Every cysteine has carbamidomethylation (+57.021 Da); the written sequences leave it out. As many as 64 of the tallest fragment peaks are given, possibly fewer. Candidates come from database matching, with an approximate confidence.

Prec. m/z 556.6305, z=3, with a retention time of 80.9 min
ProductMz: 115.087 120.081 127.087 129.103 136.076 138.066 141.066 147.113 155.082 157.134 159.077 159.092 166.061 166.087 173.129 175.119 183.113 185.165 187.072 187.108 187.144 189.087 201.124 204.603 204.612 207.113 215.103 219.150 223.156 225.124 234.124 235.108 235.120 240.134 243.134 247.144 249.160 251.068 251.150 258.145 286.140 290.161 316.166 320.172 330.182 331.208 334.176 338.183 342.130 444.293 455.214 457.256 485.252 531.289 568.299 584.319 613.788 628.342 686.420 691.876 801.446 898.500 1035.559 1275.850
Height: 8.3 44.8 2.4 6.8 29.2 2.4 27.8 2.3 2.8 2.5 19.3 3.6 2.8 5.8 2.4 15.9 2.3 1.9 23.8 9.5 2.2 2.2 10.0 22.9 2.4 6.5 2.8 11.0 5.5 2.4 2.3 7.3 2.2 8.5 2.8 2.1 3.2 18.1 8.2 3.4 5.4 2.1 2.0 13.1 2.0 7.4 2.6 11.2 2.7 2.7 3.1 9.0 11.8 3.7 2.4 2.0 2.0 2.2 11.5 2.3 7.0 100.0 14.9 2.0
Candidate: ADVFSIHPDELIVGR
Estimated confidence: secure
Competing matches: none found
Mass error: +1.1 ppm
Bond coverage: 9 of 14
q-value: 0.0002
Order taken from the database: A1-D2, F4-I6, E10-L11, V13-G14
Peaks accounted for:
Imm-F: 120.081
a2: 159.077
internal SI-CO: 173.129
y1: 175.119
internal SI-H2O: 183.113
b2: 187.072
internal DV-CO: 187.108
internal SI: 201.124
internal FS-CO: 207.113
internal DV: 215.103
internal VF-CO: 219.150
internal IH-CO: 223.156
internal EL-H2O: 225.124
internal FS: 235.108
internal HP: 235.120
internal EL: 243.134
internal VF: 247.144
internal IH: 251.150
a3: 258.145
b3: 286.140
internal VFS-H2O: 316.166
internal SIH-H2O: 320.172
y3: 331.208
internal VFS: 334.176
internal SIH: 338.183
internal PDE: 342.130
y4: 444.293
internal PDEL: 455.214
internal FSIH: 485.252
internal PDELI: 568.299
y6: 686.420
y12^2: 691.876
y7: 801.446
y8: 898.500
y9: 1035.559

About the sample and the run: Digestion was done with trypsin. The spectra were recorded on Q Exactive.